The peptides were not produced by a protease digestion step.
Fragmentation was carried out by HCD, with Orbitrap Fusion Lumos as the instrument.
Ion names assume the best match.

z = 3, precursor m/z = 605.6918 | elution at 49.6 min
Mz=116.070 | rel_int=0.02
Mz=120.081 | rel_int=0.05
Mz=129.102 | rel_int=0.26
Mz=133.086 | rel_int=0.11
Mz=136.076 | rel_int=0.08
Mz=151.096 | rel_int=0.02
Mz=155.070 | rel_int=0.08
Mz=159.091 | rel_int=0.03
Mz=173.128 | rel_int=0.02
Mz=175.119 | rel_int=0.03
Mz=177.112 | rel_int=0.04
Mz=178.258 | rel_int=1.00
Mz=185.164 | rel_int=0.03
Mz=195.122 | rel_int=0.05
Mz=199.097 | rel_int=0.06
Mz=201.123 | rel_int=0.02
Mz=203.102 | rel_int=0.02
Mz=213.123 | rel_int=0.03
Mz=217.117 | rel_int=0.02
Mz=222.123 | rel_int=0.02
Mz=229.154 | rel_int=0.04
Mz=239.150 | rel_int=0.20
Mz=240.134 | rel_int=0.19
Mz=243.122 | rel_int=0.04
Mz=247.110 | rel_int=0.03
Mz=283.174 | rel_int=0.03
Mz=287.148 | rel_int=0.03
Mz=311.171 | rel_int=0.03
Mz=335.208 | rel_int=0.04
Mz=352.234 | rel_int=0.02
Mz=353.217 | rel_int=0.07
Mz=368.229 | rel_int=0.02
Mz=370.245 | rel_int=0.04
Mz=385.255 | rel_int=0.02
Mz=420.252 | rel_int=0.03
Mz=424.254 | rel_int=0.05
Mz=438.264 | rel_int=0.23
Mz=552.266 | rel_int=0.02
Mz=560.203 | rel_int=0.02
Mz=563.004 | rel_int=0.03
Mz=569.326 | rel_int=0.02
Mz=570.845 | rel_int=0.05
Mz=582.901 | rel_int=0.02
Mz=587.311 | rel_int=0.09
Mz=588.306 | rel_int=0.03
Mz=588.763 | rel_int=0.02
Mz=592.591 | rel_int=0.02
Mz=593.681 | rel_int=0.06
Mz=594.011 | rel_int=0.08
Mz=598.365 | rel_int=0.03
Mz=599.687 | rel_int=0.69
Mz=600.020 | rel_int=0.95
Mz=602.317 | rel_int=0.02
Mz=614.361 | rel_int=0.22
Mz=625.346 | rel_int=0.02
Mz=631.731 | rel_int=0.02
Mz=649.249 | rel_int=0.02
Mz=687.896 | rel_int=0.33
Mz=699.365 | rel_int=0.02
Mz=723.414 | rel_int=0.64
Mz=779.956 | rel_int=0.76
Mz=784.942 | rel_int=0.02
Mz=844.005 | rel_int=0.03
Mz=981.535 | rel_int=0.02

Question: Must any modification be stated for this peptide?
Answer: No, nothing to report.

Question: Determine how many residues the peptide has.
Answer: Residues: 16.

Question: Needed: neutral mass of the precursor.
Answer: The neutral mass is 1814.054 Da, from (m/z − 1.00728) × 3.

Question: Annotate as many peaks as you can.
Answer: y1 = 175.119, y3 = 385.255, y5 = 598.365, y10++ = 570.845, y11++ = 614.361, y12++ = 687.896, y13++ = 723.414, y14++ = 779.956, y15++ = 844.005, y15+++ = 563.004, b3 = 370.245, y3-NH3 = 368.229, b2-H2O = 239.150, b2-NH3 = 240.134, b2-H2O++ = 120.081, b3-H2O = 352.234, b3-NH3 = 353.217, b3-NH3++ = 177.112, b4-NH3 = 424.254, p-H2O+++ = 599.687, p-NH3+++ = 600.020, internal NVP = 311.171

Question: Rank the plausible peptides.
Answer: QKIAFSATRTINVPLR
Conf.: near certain, 99%